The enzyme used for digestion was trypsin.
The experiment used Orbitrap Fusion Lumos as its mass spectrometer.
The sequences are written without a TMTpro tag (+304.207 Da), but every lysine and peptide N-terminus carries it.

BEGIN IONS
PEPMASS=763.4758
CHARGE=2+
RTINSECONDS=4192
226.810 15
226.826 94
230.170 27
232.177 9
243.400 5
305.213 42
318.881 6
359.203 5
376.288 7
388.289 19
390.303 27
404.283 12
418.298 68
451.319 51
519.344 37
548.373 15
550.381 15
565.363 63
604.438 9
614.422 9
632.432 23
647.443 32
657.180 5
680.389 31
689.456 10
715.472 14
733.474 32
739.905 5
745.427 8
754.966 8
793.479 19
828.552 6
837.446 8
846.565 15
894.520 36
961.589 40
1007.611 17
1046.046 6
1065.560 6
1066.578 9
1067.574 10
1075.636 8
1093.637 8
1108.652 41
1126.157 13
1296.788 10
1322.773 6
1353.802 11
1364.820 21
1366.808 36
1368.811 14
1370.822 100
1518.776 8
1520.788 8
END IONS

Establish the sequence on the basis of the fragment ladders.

Neutral precursor mass: 1524.937 Da, from m/z 763.4758 at charge 2+.

y series (read from the C-terminus; start 19.018, water plus a proton):
y1 451.319: +432.301 = K(+304.21)
y2 565.363: +114.044 = N
y3 680.389: +115.026 = D
y4 793.479: +113.090 = L/I
y5 894.520: +101.041 = T
y6 1007.611: +113.091 = L/I
y7 1108.652: +101.041 = T
MH+ exceeds the last y ion by 417.29, corresponding to L/I with the terminal +304.21

b ions, from the N-terminus, starting at a proton (1.007):
b1 418.298: +417.291 = L/I with the terminal +304.21
b2 519.344: +101.046 = T
b3 632.432: +113.088 = L/I
b4 733.474: +101.042 = T
b5 846.565: +113.091 = L/I
b6 961.589: +115.024 = D
b7 1075.636: +114.047 = N
The gap from the last b ion to the whole peptide (MH+, less water) is 432.30, which corresponds to K(+304.21)

Spectrum assigned to ITLTIDNK (calc. 1524.937 Da). Note that the steps do not separate L from I.

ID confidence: 0.99
Fragment assignments:
| m/z | ion |
|---|---|
| 305.213 | cleaved tag |
| 390.303 | a(1) |
| 418.298 | b(1) |
| 451.319 | y(1) |
| 519.344 | b(2) |
| 565.363 | y(2) |
| 604.438 | a(3) |
| 614.422 | b(3)-H2O |
| 632.432 | b(3) |
| 680.389 | y(3) |
| 715.472 | b(4)-H2O |
| 733.474 | b(4) |
| 754.966 | precursor-NH3++ |
| 793.479 | y(4) |
| 828.552 | b(5)-H2O |
| 846.565 | b(5) |
| 894.520 | y(5) |
| 961.589 | b(6) |
| 1007.611 | y(6) |
| 1075.636 | b(7) |
| 1108.652 | y(7) |